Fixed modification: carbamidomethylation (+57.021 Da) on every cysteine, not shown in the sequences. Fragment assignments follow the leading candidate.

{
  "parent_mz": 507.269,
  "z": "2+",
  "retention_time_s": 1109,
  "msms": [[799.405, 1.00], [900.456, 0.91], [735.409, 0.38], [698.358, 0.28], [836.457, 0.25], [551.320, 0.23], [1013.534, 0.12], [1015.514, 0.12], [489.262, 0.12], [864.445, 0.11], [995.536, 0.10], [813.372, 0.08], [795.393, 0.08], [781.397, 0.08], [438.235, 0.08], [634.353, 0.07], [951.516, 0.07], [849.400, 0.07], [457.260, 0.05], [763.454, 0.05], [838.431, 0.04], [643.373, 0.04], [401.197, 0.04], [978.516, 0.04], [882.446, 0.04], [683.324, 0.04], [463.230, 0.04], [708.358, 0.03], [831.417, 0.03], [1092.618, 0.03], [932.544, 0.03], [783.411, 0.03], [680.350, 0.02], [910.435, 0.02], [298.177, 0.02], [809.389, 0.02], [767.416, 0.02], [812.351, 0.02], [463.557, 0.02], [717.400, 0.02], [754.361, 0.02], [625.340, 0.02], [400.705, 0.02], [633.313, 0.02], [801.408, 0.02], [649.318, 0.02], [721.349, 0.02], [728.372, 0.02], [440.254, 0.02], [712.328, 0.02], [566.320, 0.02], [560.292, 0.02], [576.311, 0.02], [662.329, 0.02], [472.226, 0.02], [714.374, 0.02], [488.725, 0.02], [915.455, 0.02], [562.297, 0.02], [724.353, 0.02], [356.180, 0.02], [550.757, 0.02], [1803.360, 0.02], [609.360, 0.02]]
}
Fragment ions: 438.235 = y4 | 551.320 = y5 | 698.358 = y6 | 799.405 = y7 | 900.456 = y8 | 463.230 = b4 | 576.311 = b5 | 680.350 = y6-H2O | 735.409 = y7-CH4SO | 781.397 = y7-H2O | 836.457 = y8-CH4SO | 882.446 = y8-H2O | 298.177 = b3-H2O | 1013.534 = precursor
Sequence: ITTM[+15.9949]IGFSK (99%)
Modified residues: oxidation on M4 | Molecular formula: C45H76N10O14S | Matched intensity: 66% | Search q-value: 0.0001 | Precursor neutral mass: 1012.523 Da

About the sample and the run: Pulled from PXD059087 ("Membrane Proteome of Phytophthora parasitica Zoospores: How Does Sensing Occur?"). The biological source of the sample is Phytophthora nicotianae. Recorded for this sample: material: zoospore flagella membrane fraction; time: zoospore stage; medium: V8 liquid medium, then 2% water agar for 7 days, zoospores released in water; extract: membrane-enriched (Mem-PER), SDS-PAGE gel band in-gel tryptic digest. Enzymatic digestion was performed using trypsin. The instrument in this experiment was timsTOF Pro.